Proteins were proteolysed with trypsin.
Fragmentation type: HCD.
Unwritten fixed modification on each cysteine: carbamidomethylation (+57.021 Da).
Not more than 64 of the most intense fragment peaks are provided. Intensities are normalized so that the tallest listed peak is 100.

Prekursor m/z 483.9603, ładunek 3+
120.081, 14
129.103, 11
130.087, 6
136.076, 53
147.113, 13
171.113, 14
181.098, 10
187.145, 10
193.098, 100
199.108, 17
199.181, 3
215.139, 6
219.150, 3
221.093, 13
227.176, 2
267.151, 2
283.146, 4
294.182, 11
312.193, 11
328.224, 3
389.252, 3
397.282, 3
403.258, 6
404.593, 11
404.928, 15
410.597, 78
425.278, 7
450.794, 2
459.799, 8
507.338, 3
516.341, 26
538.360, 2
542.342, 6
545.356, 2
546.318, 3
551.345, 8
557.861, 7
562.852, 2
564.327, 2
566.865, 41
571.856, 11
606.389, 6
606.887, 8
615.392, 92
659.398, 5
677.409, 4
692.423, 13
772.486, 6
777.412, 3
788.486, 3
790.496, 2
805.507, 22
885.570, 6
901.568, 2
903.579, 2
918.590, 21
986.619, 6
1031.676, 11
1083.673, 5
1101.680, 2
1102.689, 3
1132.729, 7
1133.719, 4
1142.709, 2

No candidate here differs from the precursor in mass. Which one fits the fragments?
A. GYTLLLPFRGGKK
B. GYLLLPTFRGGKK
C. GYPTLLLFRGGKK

C, which is GYPTLLLFRGGKK. How many b and y ions does each candidate match? 6 for A, 6 for B and 14 for C.

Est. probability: 0.99
Assignments:
147.113 y1+
389.252 y4+
545.356 y5+
692.423 y6+
805.507 y7+
403.258 y7++
918.590 y8+
459.799 y8++
1031.676 y9+
516.341 y9++
1132.729 y10+
566.865 y10++
615.392 y11++
410.597 y11+++
221.093 b2+
129.103 y1-H2O+
130.087 y1-NH3+
788.486 y7-NH3+
901.568 y8-NH3+
557.861 y10-H2O++
606.389 y11-H2O++
193.098 a2+
171.113 internal-PT-CO
181.098 internal-PT-H2O
187.145 internal-TL-CO
199.108 internal-PT
199.181 internal-LL-CO
215.139 internal-TL
227.176 internal-LL
294.182 internal-PTL-H2O
312.193 internal-PTL
328.224 internal-TLL
425.278 internal-PTLL
538.360 internal-PTLLL
120.081 immonium F
136.076 immonium Y
606.887 y11-H2O++ M+1